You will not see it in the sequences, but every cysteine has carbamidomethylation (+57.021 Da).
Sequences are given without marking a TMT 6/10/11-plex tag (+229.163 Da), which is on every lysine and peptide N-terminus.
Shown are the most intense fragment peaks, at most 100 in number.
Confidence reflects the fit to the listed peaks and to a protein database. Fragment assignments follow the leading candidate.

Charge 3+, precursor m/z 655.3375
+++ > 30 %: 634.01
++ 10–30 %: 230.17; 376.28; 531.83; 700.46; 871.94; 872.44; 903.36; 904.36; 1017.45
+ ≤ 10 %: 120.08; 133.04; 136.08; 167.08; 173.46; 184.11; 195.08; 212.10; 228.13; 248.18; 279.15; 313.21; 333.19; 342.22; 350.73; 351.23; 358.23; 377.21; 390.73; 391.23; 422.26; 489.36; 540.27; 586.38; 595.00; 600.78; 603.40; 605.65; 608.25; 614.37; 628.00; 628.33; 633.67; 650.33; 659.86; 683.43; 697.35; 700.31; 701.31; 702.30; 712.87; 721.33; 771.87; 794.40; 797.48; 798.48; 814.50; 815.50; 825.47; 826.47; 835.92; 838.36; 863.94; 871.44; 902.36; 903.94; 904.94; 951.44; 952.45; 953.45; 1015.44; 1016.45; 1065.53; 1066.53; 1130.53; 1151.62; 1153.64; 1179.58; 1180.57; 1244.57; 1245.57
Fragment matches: no assignments
Assignment: no reliable match

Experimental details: The sample originates from Homo sapiens. Experimental condition: material: sperm from semen; clinical group: normal. The digesting enzyme was trypsin. Measured on Orbitrap Fusion (HCD).